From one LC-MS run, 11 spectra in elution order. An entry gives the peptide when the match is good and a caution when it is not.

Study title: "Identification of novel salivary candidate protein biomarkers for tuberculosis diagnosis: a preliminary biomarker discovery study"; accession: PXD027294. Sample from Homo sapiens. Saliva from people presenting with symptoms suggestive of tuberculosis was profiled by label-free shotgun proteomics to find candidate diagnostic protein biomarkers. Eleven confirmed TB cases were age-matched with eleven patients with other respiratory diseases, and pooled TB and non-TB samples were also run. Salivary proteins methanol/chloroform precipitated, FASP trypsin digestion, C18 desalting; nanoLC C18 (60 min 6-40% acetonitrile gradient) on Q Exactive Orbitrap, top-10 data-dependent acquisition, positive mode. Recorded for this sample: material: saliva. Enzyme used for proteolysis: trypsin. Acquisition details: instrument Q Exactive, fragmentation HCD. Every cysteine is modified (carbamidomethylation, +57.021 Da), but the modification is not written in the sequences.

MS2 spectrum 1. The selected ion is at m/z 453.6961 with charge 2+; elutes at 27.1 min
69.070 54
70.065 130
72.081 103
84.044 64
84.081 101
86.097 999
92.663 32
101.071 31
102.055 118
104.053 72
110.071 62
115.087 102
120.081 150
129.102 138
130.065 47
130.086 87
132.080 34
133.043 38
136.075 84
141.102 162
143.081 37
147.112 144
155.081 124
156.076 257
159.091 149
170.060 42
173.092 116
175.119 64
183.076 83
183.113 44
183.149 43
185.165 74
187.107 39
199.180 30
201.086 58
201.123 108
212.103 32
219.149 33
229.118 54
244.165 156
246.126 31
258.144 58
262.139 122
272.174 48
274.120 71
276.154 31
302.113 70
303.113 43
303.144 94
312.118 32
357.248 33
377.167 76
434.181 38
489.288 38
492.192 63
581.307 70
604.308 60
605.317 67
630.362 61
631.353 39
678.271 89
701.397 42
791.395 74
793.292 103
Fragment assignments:
mz,ion
147.112,y1
262.139,y2
377.167,y3
492.192,y4
678.271,y5
793.292,y6
229.118,b2
129.102,y1-18
130.086,y1-17
201.123,a2
84.081,imm(K-17)
86.097,imm(L/I)
159.091,imm(W)
Leading candidate: IDWDDDK (0.99)
Monoisotopic mass: 905.3767 Da; Neutral mass: 905.378 Da

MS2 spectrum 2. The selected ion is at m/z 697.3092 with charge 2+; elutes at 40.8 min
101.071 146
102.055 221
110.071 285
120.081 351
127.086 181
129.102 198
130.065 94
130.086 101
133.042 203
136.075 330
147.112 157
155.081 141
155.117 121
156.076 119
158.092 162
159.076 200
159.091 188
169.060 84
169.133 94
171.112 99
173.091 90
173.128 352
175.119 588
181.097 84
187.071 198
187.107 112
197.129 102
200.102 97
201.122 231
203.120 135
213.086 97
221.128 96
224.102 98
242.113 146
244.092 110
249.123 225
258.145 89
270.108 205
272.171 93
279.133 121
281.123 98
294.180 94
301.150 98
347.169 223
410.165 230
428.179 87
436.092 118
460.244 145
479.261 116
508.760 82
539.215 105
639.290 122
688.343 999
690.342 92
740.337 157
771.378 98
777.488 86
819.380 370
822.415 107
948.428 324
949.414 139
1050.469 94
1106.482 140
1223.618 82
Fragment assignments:
mz,ion
175.119,y1
347.169,y3
460.244,y4
688.343,y6
819.380,y7
948.428,y8
1106.482,y10
187.071,b2
158.092,y1-17
169.060,b2-18
270.108,b3-18
428.179,b5-18
102.055,a1
159.076,a2
Leading candidate: EGTGTEMPMIGDR (0.99)
Monoisotopic mass: 1392.6014 Da; Protein: Peptidyl-prolyl cis-trans isomerase FKBP4 (FKBP4, Q02790); Neutral mass: 1392.604 Da

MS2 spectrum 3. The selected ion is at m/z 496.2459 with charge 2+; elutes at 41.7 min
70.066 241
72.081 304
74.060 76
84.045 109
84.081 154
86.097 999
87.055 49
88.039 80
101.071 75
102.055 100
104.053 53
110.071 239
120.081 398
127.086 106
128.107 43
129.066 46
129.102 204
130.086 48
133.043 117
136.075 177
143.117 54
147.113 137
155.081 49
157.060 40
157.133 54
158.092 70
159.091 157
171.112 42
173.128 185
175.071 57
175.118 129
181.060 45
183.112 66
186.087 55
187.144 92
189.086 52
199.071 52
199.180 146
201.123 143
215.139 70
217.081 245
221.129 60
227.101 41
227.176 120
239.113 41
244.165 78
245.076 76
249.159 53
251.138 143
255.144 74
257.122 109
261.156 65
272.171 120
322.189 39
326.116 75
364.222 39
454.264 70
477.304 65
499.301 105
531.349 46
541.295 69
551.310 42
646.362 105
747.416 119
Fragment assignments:
mz,ion
175.118,y1
272.171,y2
499.301,y4
646.362,y5
747.416,y6
245.076,b2
158.092,y1-17
255.144,y2-17
88.039,a1
217.081,a2
70.066,imm(P)
74.060,imm(T)
84.045,imm(E-18)
86.097,imm(L/I)
87.055,imm(N)
102.055,imm(E)
120.081,imm(F)
Leading candidate: DETFNLPR (0.98)
Monoisotopic mass: 990.4771 Da; Protein: Guanylate-binding protein 1 (GBP1, P32455); Neutral mass: 990.477 Da

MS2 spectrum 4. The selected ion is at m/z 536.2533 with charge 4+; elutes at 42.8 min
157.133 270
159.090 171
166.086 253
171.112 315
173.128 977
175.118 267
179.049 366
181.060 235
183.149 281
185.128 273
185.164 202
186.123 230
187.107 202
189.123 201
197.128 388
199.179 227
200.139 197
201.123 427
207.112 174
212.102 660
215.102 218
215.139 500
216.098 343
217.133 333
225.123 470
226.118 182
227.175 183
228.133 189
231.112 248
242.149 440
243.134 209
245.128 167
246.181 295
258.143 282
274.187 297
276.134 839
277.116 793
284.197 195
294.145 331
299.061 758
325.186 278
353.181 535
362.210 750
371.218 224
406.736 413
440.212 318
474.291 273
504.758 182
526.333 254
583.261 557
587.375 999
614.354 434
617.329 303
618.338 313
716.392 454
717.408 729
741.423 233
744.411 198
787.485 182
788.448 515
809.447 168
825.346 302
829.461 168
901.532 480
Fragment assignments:
mz,ion
614.354,y5
504.758,y8^2
216.098,b2
258.143,y2-17
Leading candidate: SQPNLDTCAFHEQPELQK (0.60)
Neutral mass: 2140.984 Da

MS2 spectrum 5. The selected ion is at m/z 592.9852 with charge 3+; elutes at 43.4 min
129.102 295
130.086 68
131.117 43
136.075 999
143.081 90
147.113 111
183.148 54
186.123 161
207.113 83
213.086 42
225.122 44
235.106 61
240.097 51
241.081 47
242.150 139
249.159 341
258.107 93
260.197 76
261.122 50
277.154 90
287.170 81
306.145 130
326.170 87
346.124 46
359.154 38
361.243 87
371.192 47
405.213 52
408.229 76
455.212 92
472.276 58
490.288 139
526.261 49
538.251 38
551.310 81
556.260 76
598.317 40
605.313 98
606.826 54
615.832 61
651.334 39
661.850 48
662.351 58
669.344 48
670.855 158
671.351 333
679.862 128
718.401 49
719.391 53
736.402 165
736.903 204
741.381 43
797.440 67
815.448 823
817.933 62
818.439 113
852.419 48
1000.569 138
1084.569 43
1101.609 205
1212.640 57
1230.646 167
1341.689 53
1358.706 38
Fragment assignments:
mz,ion
147.113,y1
260.197,y2
361.243,y3
490.288,y4
605.313,y5
718.401,y6
815.448,y7
408.229,y7^2
472.276,y8^2
1000.569,y9
1101.609,y10
551.310,y10^2
1230.646,y11
615.832,y11^2
1358.706,y12
679.862,y12^2
736.402,y13^2
817.933,y14^2
143.081,b2
306.145,b3
129.102,y1-18
130.086,y1-17
797.440,y7-18
1212.640,y11-18
606.826,y11-18^2
1341.689,y12-17
670.855,y12-18^2
671.351,y12-17^2
186.123,int. GK
207.113,int. AY-28
235.106,int. AY
240.097,int. QE-18
242.150,int. LQ
249.159,int. YL-28
258.107,int. QE
277.154,int. YL
287.170,int. TGK
326.170,int. PLD
346.124,int. DET
359.154,int. QET
371.192,int. LQE
405.213,int. YLQ
455.212,int. PLDE
556.260,int. PLDET
669.344,int. PLDETL
136.075,imm(Y)
736.903,y13^2 13C
818.439,y14^2 13C
Leading candidate: AAYLQETGKPLDETLK (0.99)
Monoisotopic mass: 1775.9305 Da; Protein: Annexin A1 (ANXA1, P04083); Neutral mass: 1775.934 Da

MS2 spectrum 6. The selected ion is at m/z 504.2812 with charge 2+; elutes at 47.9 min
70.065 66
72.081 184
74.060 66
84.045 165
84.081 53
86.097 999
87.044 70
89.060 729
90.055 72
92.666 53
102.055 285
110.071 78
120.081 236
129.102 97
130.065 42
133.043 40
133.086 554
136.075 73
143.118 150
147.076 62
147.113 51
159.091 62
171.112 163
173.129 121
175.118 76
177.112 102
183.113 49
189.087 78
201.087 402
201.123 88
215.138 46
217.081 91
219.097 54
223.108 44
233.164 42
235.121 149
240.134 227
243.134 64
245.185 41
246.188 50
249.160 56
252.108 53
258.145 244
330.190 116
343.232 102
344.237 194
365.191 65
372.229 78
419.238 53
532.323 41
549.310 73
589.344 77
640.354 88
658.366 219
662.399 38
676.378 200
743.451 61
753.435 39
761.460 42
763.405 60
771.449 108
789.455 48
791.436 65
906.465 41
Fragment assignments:
mz,ion
90.055,y1
219.097,y2
235.121,b2
419.238,b4
532.323,b5
589.344,b6
676.378,b7
789.455,b8
201.087,y2-18
330.190,b3-18
658.366,b7-18
771.449,b8-18
761.460,a8
240.134,int. LGS-18
258.145,int. LGS
70.065,imm(P)
84.045,imm(E-18)
86.097,imm(L/I)
102.055,imm(E)
110.071,imm(H)
Leading candidate: HPLALGSLEA (0.99)
Monoisotopic mass: 1006.5447 Da; Protein: Isoform 2 of Carbonic anhydrase 6 (CA6, P23280-2); Neutral mass: 1006.548 Da

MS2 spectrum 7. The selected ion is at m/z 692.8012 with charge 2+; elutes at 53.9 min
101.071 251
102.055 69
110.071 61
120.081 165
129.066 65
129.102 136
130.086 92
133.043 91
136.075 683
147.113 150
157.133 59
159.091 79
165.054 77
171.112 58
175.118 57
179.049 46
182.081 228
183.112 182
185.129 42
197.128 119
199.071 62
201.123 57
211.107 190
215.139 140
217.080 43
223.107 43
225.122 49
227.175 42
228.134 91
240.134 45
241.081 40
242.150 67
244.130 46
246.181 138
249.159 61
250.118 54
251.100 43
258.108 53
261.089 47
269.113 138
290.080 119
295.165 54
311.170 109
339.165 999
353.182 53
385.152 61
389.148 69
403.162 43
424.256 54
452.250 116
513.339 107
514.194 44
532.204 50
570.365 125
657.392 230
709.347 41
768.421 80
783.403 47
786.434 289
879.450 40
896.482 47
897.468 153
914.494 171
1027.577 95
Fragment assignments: none made
Leading candidate: no peptide assigned
Neutral mass: 1383.588 Da

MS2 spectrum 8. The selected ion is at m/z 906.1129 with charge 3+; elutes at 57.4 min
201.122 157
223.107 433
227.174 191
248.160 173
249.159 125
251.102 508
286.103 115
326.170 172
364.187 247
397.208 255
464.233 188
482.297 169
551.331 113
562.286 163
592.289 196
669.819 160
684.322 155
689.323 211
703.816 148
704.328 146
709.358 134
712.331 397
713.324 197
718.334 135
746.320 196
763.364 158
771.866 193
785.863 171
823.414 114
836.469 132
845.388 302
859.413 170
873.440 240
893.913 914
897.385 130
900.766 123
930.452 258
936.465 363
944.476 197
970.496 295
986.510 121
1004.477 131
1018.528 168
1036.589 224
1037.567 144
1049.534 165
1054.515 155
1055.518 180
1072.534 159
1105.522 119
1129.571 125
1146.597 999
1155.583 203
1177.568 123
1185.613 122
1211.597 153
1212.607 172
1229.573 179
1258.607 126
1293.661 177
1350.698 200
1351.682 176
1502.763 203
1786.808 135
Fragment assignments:
mz,ion
248.160,y2
464.233,y4
592.289,y5
936.465,y9
1049.534,y10
1146.597,y11
1293.661,y12
1350.698,y13
1054.515,y20^2
251.102,b2
364.187,b3
746.320,b6
859.413,b7
930.452,b8
1229.573,b11
712.331,b13^2
785.863,b14^2
1129.571,y11-17
703.816,b13-17^2
1004.477,b19-18^2
223.107,a2
718.334,a6
201.122,int. TV
Leading candidate: SYLMNHLAGQNHGFPLGSTVQSETK (0.99)
Monoisotopic mass: 2715.3075 Da; Protein: Guanylate-binding protein 6 (GBP6, Q6ZN66); Neutral mass: 2715.317 Da

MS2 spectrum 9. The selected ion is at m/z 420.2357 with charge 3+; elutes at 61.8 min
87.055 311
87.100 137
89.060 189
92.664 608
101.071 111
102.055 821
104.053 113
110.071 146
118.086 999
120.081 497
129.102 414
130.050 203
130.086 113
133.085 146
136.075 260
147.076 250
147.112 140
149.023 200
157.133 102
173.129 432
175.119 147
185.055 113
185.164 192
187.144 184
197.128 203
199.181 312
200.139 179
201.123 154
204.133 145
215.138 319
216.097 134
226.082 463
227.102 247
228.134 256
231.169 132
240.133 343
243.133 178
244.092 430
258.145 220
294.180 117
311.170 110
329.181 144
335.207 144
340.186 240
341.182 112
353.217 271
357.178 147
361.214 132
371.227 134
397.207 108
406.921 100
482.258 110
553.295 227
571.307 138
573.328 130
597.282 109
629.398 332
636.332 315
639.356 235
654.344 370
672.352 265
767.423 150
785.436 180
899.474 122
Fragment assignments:
mz,ion
118.086,y1
231.169,y2
258.145,b2
371.227,b3
571.307,b5
672.352,b6
785.436,b7
899.474,b8
240.133,b2-18
353.217,b3-18
482.258,b4-18
553.295,b5-18
654.344,b6-18
767.423,b7-18
102.055,a1
311.170,int. TIN-18
329.181,int. TIN
357.178,int. INE
87.055,imm(N)
Leading candidate: EKLEATINELV (0.99)
Monoisotopic mass: 1257.6816 Da; Protein: Thioredoxin (TXN, P10599); Neutral mass: 1257.685 Da

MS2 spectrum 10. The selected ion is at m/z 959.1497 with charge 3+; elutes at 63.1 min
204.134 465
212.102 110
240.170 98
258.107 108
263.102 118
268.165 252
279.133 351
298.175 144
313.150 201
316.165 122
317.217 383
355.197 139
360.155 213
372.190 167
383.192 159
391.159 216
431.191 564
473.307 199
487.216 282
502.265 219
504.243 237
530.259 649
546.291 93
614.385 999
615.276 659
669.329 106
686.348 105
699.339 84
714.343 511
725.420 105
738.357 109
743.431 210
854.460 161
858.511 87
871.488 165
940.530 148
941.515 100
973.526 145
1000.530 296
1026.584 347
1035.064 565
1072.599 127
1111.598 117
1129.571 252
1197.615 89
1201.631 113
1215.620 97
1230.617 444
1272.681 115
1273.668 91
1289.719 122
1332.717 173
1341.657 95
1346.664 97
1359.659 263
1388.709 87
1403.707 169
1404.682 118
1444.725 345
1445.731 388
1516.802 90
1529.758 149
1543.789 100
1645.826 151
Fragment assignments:
mz,ion
204.134,y2
317.217,y3
614.385,y6
743.431,y7
871.488,y8
1000.530,y9
1129.571,y10
1230.617,y11
1359.659,y12
1529.758,y14
940.530,b9
1215.620,b12
1346.664,b13
1403.707,b14
1645.826,b16
725.420,y7-18
854.460,y8-17
1341.657,y12-18
1197.615,b12-18
298.175,int. PSI
313.150,int. PNT
316.165,int. PFA
Leading candidate: LKPNTPFAATSSMGLETEEQEPSIIGK (0.99)
Monoisotopic mass: 2874.4321 Da; Protein: Protein-glutamine gamma-glutamyltransferase E (TGM3, Q08188); Neutral mass: 2874.427 Da

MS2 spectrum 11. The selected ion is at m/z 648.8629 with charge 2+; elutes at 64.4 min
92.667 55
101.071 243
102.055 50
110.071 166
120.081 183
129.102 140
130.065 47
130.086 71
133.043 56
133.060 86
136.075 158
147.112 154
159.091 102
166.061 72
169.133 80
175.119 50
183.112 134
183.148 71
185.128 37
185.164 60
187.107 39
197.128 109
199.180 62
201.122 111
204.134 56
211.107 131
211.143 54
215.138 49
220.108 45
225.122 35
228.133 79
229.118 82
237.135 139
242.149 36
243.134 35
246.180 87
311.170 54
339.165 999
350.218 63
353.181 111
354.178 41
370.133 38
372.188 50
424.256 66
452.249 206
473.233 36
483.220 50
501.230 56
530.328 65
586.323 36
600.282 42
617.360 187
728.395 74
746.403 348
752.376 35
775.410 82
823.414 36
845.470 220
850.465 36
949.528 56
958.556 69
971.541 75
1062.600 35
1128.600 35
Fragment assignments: none made
Leading candidate: not identified
Neutral mass: 1295.711 Da